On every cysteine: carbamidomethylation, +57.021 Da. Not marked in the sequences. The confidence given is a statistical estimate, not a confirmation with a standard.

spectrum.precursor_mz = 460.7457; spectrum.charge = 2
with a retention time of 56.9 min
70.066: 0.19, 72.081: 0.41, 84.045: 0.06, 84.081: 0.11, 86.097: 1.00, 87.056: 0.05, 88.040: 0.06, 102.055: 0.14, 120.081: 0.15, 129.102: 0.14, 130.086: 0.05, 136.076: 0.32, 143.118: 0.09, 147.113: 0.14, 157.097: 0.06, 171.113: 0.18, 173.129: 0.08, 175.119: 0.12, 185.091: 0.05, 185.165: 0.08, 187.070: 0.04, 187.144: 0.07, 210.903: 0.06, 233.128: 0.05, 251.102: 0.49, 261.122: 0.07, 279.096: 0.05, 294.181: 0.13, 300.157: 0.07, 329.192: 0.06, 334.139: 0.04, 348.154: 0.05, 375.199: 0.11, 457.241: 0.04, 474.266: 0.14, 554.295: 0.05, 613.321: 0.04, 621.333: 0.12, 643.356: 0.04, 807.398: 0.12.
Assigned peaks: 175.12 y1 +R, 375.20 y3 +AT(fo), 474.27 y4 +V, 621.33 y5 +F, 807.40 y7 +GE, 171.11 b2 +LG, 300.16 b3 +E, 457.24 y4-NH3, 143.12 a2, 187.07 int. GE, 334.14 int. GEF, 72.08 V immonium, 84.05 E-H2O immonium, 86.10 L/I immonium, 102.06 E immonium, 120.08 F immonium
Suggested sequence: LGEFVAT(fo)R
Confidence: 0.85
Modified residues: formylation on T7
Chemical formula: C41H65N11O13
Monoisotopic mass: 919.4763 Da
Backbone bonds with an ion: 6 of 7
Neutral mass: 919.477 Da

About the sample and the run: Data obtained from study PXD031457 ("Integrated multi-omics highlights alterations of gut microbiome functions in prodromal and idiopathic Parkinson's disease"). The sample: organism: human gut metagenome; material: feces; clinical group: idiopathic REM sleep behaviour disorder. The peptides result from digestion with trypsin. For these measurements the instrument was Q Exactive HF.